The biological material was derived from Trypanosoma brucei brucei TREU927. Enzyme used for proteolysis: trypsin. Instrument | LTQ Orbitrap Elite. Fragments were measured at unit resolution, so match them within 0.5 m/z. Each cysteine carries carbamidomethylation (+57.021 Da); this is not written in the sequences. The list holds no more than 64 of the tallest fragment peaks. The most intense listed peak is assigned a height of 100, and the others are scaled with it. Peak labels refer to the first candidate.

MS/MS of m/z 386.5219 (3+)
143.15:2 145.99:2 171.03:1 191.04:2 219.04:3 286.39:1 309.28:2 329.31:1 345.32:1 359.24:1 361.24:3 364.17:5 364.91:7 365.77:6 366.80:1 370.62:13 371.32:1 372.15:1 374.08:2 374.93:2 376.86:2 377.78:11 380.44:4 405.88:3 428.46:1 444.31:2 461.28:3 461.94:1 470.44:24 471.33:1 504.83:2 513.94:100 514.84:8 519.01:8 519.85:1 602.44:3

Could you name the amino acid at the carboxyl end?
R (arginine).

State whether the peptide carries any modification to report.
No reportable modification.

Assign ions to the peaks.
y2 +WR 361.24 | y6++ 405.88 | y7++ +E 470.44 | y8++ +S 513.94 | b2 +MS 219.04 | b4 +EL 461.28 | y8-H2O++ 504.83 | a2 191.04

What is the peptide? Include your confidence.
MSELQAHWR (0.99)

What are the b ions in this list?
b2 and b4.